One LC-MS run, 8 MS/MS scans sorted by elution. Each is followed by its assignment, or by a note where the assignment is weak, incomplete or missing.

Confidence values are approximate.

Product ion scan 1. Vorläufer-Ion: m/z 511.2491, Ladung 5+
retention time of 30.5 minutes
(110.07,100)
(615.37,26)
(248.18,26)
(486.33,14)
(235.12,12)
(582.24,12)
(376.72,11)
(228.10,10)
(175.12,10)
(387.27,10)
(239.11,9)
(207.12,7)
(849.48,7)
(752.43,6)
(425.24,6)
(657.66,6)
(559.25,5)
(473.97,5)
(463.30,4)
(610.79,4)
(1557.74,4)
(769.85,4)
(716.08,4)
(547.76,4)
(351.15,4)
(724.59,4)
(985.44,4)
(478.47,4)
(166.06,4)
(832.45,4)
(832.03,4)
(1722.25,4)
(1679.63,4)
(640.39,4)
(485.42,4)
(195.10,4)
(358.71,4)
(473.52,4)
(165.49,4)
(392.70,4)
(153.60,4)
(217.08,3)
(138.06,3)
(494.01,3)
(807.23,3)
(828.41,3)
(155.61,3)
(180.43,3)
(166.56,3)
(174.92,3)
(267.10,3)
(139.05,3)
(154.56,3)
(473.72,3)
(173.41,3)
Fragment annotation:
110.07,immonium H
175.12,y1
207.12,internal HP-CO
217.08,internal TD
235.12,internal HP
239.11,internal HE-CO
267.10,internal HE
376.72,y6++
387.27,y3
425.24,y7++
486.33,y4
615.37,y5
752.43,y6
832.45,y7-NH3
849.48,y7
Likeliest peptide: (tmt)-HTDLDHEC(cam)ESIHPHEVVLR
Probability correct: 90%
Formula: C106[13C]4H171N32[15N]O35S; Monoisotopic mass: 2551.2441 Da

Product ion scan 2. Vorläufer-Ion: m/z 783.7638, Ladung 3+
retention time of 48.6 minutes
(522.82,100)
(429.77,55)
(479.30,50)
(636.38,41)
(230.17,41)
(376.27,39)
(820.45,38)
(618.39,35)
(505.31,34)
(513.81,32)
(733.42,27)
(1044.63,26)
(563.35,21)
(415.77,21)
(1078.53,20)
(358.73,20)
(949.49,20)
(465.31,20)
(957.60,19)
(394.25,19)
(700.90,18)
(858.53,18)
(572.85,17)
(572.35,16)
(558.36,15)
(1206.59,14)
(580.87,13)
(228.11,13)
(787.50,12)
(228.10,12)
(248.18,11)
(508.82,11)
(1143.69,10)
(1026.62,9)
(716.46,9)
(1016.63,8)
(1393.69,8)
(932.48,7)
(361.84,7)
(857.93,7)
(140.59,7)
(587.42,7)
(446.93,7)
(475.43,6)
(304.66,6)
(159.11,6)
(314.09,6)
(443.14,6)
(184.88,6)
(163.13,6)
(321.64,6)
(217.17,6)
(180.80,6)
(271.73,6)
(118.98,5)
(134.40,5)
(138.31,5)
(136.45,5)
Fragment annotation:
230.17,intact tag
358.73,b2++
376.27,y1
394.25,b3++
429.77,b4++
479.30,b5++
505.31,y2
513.81,b6-H2O++
522.82,b6++
563.35,b7-H2O++
572.35,b7++
572.85,b7++ isotope
587.42,b1
618.39,y3
636.38,b8++
700.90,b9++
716.46,b2
733.42,y4
787.50,b3
820.45,y5
857.93,b12-NH3++
858.53,b4
949.49,y6
957.60,b5
1016.63,a6
1026.62,b6-H2O
1044.63,b6
1078.53,y7
1143.69,b7
1206.59,y8
Likeliest peptide: (tmt)-K(tmt)EAAVSVQEESDLEK(tmt)
Probability correct: 99%
Formula: C93[13C]12H176N21[15N]3O35; Monoisotopic mass: 2348.3044 Da

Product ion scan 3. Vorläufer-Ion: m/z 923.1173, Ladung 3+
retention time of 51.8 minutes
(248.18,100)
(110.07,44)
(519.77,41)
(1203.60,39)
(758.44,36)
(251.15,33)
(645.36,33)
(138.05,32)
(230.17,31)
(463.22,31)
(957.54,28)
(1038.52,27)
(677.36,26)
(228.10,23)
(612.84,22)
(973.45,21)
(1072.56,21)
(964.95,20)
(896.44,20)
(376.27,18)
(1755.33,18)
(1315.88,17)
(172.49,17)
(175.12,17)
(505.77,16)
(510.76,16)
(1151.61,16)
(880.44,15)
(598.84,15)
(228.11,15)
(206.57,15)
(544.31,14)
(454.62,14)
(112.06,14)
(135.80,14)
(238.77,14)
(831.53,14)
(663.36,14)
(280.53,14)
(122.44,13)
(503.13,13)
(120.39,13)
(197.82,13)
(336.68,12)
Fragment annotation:
175.12,y1
230.17,intact tag
544.31,y4
645.36,y5
758.44,y6
957.54,y8
1072.56,y9
1203.60,y10
Likeliest peptide: (tmt)-ERVM(ox)VATQQEM(ox)MDAQLTLQQR
Probability correct: 80%
Next best: (tmt)-ERVM(ox)VATQQEMM(ox)DAQLTLQQR 5%

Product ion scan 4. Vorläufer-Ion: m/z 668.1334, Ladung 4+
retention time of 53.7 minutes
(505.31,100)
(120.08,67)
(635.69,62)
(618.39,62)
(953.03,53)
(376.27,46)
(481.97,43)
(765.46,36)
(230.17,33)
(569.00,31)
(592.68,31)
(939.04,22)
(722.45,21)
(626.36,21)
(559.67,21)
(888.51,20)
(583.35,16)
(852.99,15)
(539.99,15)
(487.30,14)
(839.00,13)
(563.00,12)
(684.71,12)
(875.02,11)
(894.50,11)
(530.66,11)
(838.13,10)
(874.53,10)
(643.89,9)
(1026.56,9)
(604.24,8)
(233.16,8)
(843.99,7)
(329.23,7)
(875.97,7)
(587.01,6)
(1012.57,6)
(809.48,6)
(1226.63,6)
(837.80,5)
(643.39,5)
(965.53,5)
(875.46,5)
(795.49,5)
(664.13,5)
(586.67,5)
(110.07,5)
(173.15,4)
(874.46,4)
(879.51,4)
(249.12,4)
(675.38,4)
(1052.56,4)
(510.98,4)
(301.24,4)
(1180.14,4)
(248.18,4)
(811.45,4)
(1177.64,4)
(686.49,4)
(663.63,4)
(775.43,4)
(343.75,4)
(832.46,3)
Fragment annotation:
120.08,immonium F
230.17,intact tag
301.24,a1
329.23,b1
343.75,b2++
376.27,y1
481.97,b7+++
487.30,y2-H2O
505.31,y2
510.98,b8+++
539.99,b9+++
569.00,b10+++
592.68,b11+++
618.39,y3
635.69,b12+++
643.39,internal VGK(tmt)E
663.63,precursor-H2O++++
684.71,b13+++
686.49,b2
722.45,b7++
765.46,y4
809.48,b9++
843.99,b10-H2O++
852.99,b10++
879.51,b11-H2O++
888.51,b11++
894.50,y5
953.03,b12++
965.53,y6
1026.56,b13++
1052.56,y7
1226.63,y9
Likeliest peptide: (tmt)-VK(tmt)VGK(tmt)EDSSSAEFLEK(tmt)
Probability correct: 99%
Formula: C108[13C]16H205N23[15N]4O36; Monoisotopic mass: 2668.5459 Da

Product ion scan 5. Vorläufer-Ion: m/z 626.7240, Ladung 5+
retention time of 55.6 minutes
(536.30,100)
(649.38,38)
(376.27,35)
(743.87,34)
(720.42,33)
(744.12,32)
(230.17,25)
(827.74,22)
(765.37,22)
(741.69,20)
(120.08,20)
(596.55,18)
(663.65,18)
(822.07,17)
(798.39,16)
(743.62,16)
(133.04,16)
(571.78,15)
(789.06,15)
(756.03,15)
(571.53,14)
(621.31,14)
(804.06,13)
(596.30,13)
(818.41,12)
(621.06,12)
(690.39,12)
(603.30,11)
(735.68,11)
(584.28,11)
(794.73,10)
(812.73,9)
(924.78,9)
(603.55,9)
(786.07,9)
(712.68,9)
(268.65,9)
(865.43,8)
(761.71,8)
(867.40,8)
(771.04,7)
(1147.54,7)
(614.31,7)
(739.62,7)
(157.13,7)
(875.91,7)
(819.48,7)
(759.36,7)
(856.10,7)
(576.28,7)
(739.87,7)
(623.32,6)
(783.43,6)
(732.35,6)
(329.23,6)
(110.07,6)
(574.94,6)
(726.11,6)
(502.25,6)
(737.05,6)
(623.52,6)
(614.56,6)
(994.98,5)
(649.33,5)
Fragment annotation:
110.07,immonium H
133.04,immonium C(cam)
230.17,intact tag
268.65,y2++
376.27,y1
536.30,y2
623.32,precursor-NH3^5
623.52,precursor-NH3^5 isotope
649.38,y3
771.04,b18+++
819.48,y5
827.74,b20+++
865.43,b21+++
1147.54,b18-NH3++
Likeliest peptide: (ac)-MDLTK(tmt)M(ox)GMIQLQNPSHPTGLLC(cam)K(tmt)
Probability correct: 25%
Next best: (ac)-M(ox)DLTK(tmt)MGMIQLQNPSHPTGLLC(cam)K(tmt) 20%; (ac)-MDLTK(tmt)MGM(ox)IQLQNPSHPTGLLC(cam)K(tmt) 15%

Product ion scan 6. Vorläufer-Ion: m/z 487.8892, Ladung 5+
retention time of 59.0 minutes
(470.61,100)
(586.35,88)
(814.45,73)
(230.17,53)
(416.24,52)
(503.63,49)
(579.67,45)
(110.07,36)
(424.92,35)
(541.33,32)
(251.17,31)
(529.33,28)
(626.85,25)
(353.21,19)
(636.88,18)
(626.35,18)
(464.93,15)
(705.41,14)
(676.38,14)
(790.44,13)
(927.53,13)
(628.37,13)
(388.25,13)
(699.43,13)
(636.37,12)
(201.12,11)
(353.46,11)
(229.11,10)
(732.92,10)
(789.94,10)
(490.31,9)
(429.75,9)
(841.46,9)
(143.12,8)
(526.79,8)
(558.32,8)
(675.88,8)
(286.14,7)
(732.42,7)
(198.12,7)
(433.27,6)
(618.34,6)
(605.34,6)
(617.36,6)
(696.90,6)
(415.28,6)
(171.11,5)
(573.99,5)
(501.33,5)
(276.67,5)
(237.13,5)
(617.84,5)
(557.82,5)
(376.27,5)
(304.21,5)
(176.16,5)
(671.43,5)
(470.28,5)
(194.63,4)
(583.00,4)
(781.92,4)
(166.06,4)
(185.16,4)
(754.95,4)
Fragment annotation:
110.07,immonium H
143.12,internal IG-CO
171.11,internal IG
201.12,internal LD-CO
229.11,internal LD
230.17,intact tag
237.13,internal VH
286.14,internal GLD
376.27,y1
388.25,a1
415.28,internal GK(tmt)
416.24,b1
424.92,y7+++
429.75,y5++
470.61,y8+++
490.31,y2
501.33,a2
503.63,y9+++
529.33,b2
541.33,y10+++
579.67,y11+++
586.35,b3
605.34,y3
617.36,y12+++
628.37,y7-NH3++
636.37,y13+++
636.88,y7++
671.43,a4
696.90,y8-NH3++
699.43,b4
705.41,y8++
754.95,y9++
814.45,b5
841.46,y5-NH3
927.53,b6
Likeliest peptide: (tmt)-WIGLDLVHGK(tmt)PRDNK(tmt)
Probability correct: 99%
Formula: C103[13C]12H186N27[15N]3O27; Monoisotopic mass: 2434.4417 Da

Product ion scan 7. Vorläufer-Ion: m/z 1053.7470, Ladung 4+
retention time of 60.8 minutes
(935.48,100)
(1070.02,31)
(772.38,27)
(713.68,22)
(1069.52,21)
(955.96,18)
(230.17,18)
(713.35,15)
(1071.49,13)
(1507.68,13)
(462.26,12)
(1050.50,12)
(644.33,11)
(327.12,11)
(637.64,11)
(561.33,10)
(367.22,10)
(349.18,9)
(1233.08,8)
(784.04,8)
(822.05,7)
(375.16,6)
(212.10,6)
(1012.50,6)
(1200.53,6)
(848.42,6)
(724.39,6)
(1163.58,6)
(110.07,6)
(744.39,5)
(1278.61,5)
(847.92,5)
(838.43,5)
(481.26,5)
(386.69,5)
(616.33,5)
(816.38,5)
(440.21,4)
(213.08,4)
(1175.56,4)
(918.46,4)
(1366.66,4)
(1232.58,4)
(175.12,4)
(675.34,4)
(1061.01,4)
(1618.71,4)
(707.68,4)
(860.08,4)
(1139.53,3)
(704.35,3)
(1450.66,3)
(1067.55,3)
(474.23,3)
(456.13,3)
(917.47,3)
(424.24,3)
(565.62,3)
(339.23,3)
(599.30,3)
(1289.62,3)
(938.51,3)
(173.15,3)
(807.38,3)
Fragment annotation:
110.07,immonium H
175.12,y1
212.10,internal NP
213.08,internal PD
230.17,intact tag
327.12,internal NPD
339.23,a1
349.18,y3
367.22,b1
375.16,internal PNY
386.69,b5++
424.24,b2
440.21,internal DLNP
462.26,y4
474.23,internal PNYV
481.26,b3
561.33,y5
565.62,b11+++
599.30,b12+++
616.33,a4
637.64,b13+++
644.33,b4
675.34,b14+++
713.35,b15+++
713.68,b15+++ isotope
724.39,y6
744.39,a5
772.38,b5
784.04,b17+++
822.05,b18+++
838.43,y7
847.92,b11++
848.42,b11++ isotope
917.47,y8-H2O
918.46,y8-NH3
935.48,y8
955.96,b13++
1012.50,b14++
1050.50,y9
1061.01,b15-NH3++
1069.52,b15++
1070.02,b15++ isotope
1071.49,b8
1163.58,y10
1175.56,b17++
1200.53,b9
1232.58,b18++
1233.08,b18++ isotope
1278.61,y11
1450.66,y13
1507.68,y14
1618.71,y15-NH3
Likeliest peptide: (tmt)-HGGYQPSDEHK(tmt)TDLNPDNLQGGDDLDPNYVLSSR
Probability correct: 99%
Formula: C174[13C]8H277N49[15N]2O64; Monoisotopic mass: 4211.0198 Da

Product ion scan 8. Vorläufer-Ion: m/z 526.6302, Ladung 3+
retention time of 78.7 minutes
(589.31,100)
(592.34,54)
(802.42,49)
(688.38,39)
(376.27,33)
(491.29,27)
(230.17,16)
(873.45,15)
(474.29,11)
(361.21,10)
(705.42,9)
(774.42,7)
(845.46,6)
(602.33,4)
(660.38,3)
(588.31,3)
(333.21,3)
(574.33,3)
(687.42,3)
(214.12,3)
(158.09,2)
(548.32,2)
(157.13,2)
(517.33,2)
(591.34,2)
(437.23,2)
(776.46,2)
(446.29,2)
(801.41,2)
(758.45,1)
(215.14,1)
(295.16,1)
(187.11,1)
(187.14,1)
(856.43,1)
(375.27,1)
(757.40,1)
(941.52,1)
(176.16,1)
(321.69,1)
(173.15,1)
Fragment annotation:
187.14,internal LT-CO
214.12,internal VN
215.14,internal LT
230.17,intact tag
333.21,a1
361.21,b1
376.27,y1
446.29,a2
474.29,b2
491.29,y2
574.33,y3-H2O
589.31,b3
592.34,y3
660.38,a4
687.42,y4-H2O
688.38,b4
705.42,y4
758.45,y5-H2O
774.42,a5
776.46,y5
802.42,b5
845.46,a6
856.43,b6-NH3
873.45,b6
Likeliest peptide: (tmt)-MIDVNALTDK(tmt)
Probability correct: 99%
Formula: C63[13C]8H122N14[15N]2O21S; Monoisotopic mass: 1576.8900 Da

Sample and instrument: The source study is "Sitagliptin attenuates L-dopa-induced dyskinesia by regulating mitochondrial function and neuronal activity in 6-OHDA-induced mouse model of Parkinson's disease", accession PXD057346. Species sampled: Mus musculus. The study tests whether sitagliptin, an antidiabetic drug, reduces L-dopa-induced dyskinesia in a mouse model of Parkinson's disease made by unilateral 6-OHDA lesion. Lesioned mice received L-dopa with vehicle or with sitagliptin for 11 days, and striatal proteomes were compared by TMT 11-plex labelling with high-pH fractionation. Recorded for this sample: run type: fraction series; material: striatum; mixed conditions: vehicle + L-dopa and sitagliptin + L-dopa; fraction: fraction 07. The proteins were cleaved with trypsin. For these measurements the instrument was Orbitrap Exploris 240 and fragmentation was done by HCD.